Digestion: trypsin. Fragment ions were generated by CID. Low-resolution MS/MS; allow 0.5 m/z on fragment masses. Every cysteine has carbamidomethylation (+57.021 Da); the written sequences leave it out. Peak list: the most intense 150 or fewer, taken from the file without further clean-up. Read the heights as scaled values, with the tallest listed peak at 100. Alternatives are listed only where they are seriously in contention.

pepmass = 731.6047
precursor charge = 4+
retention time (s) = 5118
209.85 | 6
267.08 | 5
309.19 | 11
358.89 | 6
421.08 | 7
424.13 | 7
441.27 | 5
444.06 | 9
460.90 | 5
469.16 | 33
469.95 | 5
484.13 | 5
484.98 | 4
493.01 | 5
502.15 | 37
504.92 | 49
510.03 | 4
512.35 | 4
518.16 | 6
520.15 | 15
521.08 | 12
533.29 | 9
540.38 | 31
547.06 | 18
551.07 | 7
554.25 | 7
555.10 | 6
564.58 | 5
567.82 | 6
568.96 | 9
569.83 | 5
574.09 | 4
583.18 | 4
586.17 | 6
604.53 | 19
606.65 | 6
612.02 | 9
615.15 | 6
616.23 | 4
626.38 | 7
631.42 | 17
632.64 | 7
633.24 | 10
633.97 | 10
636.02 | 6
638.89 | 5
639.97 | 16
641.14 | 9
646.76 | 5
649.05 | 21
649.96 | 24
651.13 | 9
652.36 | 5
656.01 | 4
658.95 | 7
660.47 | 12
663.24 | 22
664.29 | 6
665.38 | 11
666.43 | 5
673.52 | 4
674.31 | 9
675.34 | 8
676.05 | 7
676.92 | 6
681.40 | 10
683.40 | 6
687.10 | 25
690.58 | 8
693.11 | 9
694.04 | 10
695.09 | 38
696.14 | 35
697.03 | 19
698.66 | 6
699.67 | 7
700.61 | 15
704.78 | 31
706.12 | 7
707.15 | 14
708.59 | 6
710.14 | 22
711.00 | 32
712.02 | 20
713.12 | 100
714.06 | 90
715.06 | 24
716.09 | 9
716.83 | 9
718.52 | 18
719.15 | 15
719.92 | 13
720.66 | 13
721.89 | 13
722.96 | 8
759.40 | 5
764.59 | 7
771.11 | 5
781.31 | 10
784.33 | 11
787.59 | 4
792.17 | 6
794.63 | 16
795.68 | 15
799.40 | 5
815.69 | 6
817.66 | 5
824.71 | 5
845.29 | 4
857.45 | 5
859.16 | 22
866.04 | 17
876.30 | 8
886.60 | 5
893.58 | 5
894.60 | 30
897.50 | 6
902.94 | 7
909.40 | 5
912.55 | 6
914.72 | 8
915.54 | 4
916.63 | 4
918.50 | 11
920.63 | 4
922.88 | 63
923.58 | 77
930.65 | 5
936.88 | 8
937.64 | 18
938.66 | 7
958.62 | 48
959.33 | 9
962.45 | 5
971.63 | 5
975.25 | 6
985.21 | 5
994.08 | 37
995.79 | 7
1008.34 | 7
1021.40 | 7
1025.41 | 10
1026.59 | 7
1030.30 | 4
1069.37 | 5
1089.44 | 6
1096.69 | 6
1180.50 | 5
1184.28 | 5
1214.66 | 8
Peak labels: 504.92 -> b9(2+) or y4 | 540.38 -> b10(2+) | 583.18 -> b5 | 713.12 -> y13(2+) | 781.31 -> y22(3+) | 794.63 -> y14(2+) | 859.16 -> y15(2+) | 894.60 -> y16(2+) | 922.88 -> y17(2+) | 958.62 -> y18(2+) | 994.08 -> y19(2+)
First choice: NPEEIPWAAAGAEYVVESTGVFTDKDK
Match confidence: 0.99
Modified residues: none
Formula: C131H195N31O45
Calculated monoisotopic mass: 2922.3923 Da
Mass error: -0.9 ppm
Share of listed intensity explained: 22%
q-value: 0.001